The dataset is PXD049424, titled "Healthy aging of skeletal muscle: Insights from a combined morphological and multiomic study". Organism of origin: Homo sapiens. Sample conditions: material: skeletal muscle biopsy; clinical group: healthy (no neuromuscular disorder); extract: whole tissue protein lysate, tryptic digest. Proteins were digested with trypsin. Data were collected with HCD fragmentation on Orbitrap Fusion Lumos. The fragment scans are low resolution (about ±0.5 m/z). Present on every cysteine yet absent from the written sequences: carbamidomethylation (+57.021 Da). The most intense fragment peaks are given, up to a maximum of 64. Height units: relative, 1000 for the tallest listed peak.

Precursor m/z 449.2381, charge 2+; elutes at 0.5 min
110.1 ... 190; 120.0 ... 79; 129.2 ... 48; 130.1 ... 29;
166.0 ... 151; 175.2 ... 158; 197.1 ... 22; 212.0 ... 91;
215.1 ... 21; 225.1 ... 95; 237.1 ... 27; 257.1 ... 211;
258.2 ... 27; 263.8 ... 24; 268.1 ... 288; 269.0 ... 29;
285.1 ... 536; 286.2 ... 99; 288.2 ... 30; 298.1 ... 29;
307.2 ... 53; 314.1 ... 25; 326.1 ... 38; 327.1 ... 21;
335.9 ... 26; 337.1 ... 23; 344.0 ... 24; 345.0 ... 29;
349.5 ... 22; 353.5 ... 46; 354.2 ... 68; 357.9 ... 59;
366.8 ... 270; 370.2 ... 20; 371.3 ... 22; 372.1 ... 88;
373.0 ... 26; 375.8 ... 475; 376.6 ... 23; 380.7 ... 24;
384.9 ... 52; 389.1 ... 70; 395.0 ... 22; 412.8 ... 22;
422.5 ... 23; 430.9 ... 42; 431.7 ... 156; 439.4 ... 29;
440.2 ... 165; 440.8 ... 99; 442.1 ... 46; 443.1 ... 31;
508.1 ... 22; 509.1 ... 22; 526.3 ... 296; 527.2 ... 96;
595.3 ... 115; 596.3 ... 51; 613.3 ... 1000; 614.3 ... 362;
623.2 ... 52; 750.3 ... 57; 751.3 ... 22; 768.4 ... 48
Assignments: 175.2 [y1]; 288.2 [y2]; 389.1 [y3]; 526.3 [y4]; 613.3 [y5]; 750.3 [y6]; 375.8 [y6(2+)]; 285.1 [b2]; 372.1 [b3]; 509.1 [b4]; 371.3 [y3-H2O]; 508.1 [y4-H2O]; 595.3 [y5-H2O]; 366.8 [y6-H2O(2+)]; 268.1 [b2-NH3]; 354.2 [b3-H2O]; 257.1 [a2]; 440.2 [parent-H2O(2+)]; 110.1 [imm. H]; 373.0 [b3 M+1]; 527.2 [y4 M+1]; 614.3 [y5 M+1]; 751.3 [y6 M+1]
Proposed peptide: FHSHTLR
Match probability: 99%
Competing matches: -
Formula: C40H60N14O10
Theoretical neutral mass: 896.4617 Da
Precursor mass error: -0.0 ppm
Backbone bonds with an ion: 6 of 6
Organism: Homo sapiens
Precursor neutral mass: 896.462 Da
Order not fixed by the main ion series: none